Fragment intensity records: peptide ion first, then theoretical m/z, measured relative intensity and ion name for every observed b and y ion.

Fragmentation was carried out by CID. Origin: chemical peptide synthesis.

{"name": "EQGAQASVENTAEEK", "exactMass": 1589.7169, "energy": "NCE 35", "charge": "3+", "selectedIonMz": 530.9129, "peak_mz": [386.167, 514.226, 585.263, 820.368], "abundance": [100, 50, 50, 50], "label": ["b4", "b5", "b6", "y7"]}

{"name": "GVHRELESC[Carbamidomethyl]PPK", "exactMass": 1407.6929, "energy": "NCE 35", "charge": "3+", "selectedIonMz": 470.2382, "peak_mz": [626.809, 558.279, 411.217, 588.281, 346.696, 341.218, 717.324, 534.748, 454.733, 290.154, 294.156, 583.275, 579.300, 631.801, 157.097, 244.166, 480.229, 501.249, 692.384, 821.426, 830.408, 1068.489], "abundance": [100, 26, 23, 20, 16, 13, 13, 11, 9, 6, 5, 5, 4, 4, 2, 2, 2, 2, 2, 2, 2, 1], "label": ["y10^2", "y9^2", "b7^2", "y5", "b6^2", "y3", "y6", "b9^2", "b8^2", "b5^2", "b3", "b10^2", "b5", "b11^2", "b2", "y2", "y8^2", "y4", "b6", "b7", "y7", "b9"]}

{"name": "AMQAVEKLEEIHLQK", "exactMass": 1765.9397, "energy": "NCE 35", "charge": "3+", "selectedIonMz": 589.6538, "peak_mz": [782.938, 718.909, 683.390, 633.856, 810.924, 525.314, 569.335, 767.441, 331.143, 690.353, 746.895, 388.255, 638.398, 896.484, 203.085, 402.181, 501.249, 319.703, 565.282, 630.292, 848.459, 871.471, 1009.568, 1129.556, 275.171, 505.287, 758.387, 1000.513, 384.224, 448.745, 1242.640], "abundance": [100, 82, 32, 17, 15, 11, 11, 8, 7, 7, 7, 6, 6, 6, 5, 5, 4, 3, 3, 3, 3, 3, 3, 3, 2, 2, 2, 2, 1, 1, 1], "label": ["y13^2", "y12^2", "y11^2", "y10^2", "b14^2", "y4", "y9^2", "y6", "b3", "b12^2", "b13^2", "y3", "y5", "y7", "b2", "b4", "b5", "y5^2", "b10^2", "b6", "y14^2", "b8", "y8", "b10", "y2", "y8^2", "b7", "b9", "y6^2", "y7^2", "b11"]}

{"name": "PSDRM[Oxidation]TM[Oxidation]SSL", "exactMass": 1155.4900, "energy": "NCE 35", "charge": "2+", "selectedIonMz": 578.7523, "peak_mz": [513.205, 426.173, 469.689, 486.710, 851.339, 456.220, 429.196, 300.119, 530.226, 704.303, 857.386, 219.134, 603.255, 938.371, 972.412, 1059.445, 306.166, 453.201, 554.249], "abundance": [100, 50, 50, 50, 50, 42, 33, 25, 25, 25, 25, 17, 17, 17, 17, 17, 8, 8, 8], "label": ["b9^2", "b7^2", "b8^2", "y8^2", "b7", "b4", "y7^2", "b3", "y9^2", "b6", "y7", "y2", "b5", "b8", "y8", "y9", "y3", "y4", "y5"]}

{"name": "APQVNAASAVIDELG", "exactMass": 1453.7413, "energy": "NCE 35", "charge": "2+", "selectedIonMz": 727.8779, "peak_mz": [652.341, 909.479, 1022.563, 1266.632, 546.277, 581.304, 645.345, 803.415, 810.410, 433.193, 874.452, 510.267, 716.383, 1137.590, 396.224, 739.373, 945.489, 1059.532], "abundance": [100, 41, 41, 34, 24, 17, 15, 15, 13, 10, 9, 7, 6, 5, 4, 4, 4, 4], "label": ["b7", "b10", "b11", "b13", "y5", "b6", "y6", "y8", "b9", "y4", "y9", "b5", "y7", "b12", "b4", "b8", "y10", "y11"]}

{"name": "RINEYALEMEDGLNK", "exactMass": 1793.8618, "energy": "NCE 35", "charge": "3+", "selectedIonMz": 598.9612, "peak_mz": [495.256, 806.371, 747.378, 675.331, 431.261, 767.864, 560.776, 989.505, 824.885, 546.288, 625.298, 860.462, 935.414, 676.341, 403.689, 682.811, 524.753, 374.240, 261.156, 468.211, 711.322, 513.278, 338.169, 338.674, 1048.498, 384.235, 819.888, 641.803, 1421.637], "abundance": [100, 71, 70, 69, 68, 68, 62, 51, 46, 41, 39, 37, 34, 33, 27, 25, 22, 21, 20, 18, 16, 8, 7, 5, 5, 2, 2, 1, 1], "label": ["b8^2", "y7", "b6", "y6", "y4", "b13^2", "b9^2", "b8", "b14^2", "y5", "b10^2", "b7", "y8", "b5", "y7^2", "b11^2", "y9^2", "y3", "y2", "y8^2", "b12^2", "b4", "y6^2", "b5^2", "y9", "b3", "y14^2", "y11^2", "b12"]}

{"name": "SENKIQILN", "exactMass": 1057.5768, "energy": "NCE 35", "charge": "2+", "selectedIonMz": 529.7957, "peak_mz": [926.531, 813.446, 463.769, 700.362, 842.509, 407.227, 246.145, 487.287, 359.229, 572.304, 217.082, 459.220, 600.372, 486.280, 728.466, 230.114, 421.758, 331.125], "abundance": [100, 97, 94, 52, 42, 39, 32, 32, 26, 26, 23, 23, 19, 16, 13, 6, 6, 3], "label": ["b8", "b7", "b8^2", "b6", "y7", "b7^2", "y2", "y4", "y3", "b5", "b2", "b4", "y5", "y8^2", "y6", "b4^2", "y7^2", "b3"]}